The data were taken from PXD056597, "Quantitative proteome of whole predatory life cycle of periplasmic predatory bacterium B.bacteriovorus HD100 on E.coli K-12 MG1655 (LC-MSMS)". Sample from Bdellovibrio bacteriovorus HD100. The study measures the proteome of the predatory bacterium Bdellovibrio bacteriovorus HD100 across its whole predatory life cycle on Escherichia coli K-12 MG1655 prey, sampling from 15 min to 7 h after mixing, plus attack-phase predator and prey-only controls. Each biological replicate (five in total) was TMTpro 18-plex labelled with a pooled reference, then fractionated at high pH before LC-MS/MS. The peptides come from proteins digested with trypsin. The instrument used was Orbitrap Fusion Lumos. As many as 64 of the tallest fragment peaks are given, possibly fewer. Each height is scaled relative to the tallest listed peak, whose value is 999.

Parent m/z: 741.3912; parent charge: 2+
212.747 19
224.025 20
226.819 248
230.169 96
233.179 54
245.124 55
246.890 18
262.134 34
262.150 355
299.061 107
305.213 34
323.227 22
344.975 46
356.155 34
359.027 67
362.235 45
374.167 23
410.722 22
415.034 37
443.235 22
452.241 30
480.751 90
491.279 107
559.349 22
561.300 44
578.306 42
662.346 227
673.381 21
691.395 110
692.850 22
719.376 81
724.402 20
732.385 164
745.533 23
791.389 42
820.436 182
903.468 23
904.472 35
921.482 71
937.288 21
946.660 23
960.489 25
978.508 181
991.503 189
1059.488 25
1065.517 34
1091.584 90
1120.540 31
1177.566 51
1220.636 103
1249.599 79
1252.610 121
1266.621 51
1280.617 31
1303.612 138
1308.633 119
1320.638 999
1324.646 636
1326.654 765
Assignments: y2 +SR at 262.150; y5 +GIE at 561.300; y6 +T at 662.346; y7 +E at 791.389; y8 +L at 904.472; y9 +S at 991.503; y10 +E at 1120.540; b1 +[+304.2071]-G at 362.235; b2 +E at 491.279; b3 +S at 578.306; b4 +L at 691.395; b5 +E at 820.436; b6 +T at 921.482; b7 +G at 978.508; b8 +I at 1091.584; b9 +E at 1220.636; y2-NH3 at 245.124; y3-NH3 at 374.167; b4-H2O at 673.381; b6-H2O at 903.468; b7-H2O at 960.489; precursor-H2O++ at 732.385; tag ion at 305.213
Suggested sequence: [+304.2071]-GESLETGIESR (99%)
Theoretical neutral mass: 1480.7694 Da; Share of listed intensity explained: 34%; Cleavages seen: 9 of 10; Source protein: Carboxy-terminal processing protease (B9G79_12550, A0A1Z3NA75); Position in protein: 101-111; Protein's organism: Bdellovibrio bacteriovorus; Residues whose order the peaks leave open: S10-R11